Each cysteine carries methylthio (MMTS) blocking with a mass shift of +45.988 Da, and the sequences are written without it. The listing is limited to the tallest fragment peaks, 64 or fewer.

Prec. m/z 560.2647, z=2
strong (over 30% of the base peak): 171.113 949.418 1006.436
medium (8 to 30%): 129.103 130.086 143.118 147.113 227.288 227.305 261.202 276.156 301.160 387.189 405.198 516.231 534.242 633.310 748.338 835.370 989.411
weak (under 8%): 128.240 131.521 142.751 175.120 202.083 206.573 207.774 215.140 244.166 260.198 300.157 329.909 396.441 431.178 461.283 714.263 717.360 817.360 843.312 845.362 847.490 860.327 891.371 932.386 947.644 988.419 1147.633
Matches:
1) IGNSDVEEEK, good
PTMs: none
Molecular formula: C45H74N12O21
Mass error: +5.1 ppm
Share of listed intensity explained: 69%
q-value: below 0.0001
Order not shown by the fragments: none
Ions assigned: y1 = 147.11 | y2 = 276.16 | y3 = 405.20 | y4 = 534.24 | y5 = 633.31 | y6 = 748.34 | y7 = 835.37 | y8 = 949.42 | y9 = 1006.44 | b2 = 171.11 | y1-H2O = 129.10 | y1-NH3 = 130.09 | y3-H2O = 387.19 | y4-H2O = 516.23 | y7-H2O = 817.36 | y8-NH3 = 932.39 | y9-H2O = 988.42 | y9-NH3 = 989.41 | a2 = 143.12 | int NS = 202.08 | int SDVE = 431.18

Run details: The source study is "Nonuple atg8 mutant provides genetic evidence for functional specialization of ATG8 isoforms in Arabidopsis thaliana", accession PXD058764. Sampled organism(s): Arabidopsis thaliana. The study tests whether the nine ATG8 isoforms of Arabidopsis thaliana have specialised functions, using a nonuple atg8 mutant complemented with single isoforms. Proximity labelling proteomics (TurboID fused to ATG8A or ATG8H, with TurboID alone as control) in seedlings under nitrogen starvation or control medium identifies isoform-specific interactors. Enzyme used for proteolysis: trypsin. Peptides were fragmented with HCD and the spectra were recorded on Orbitrap Exploris 480.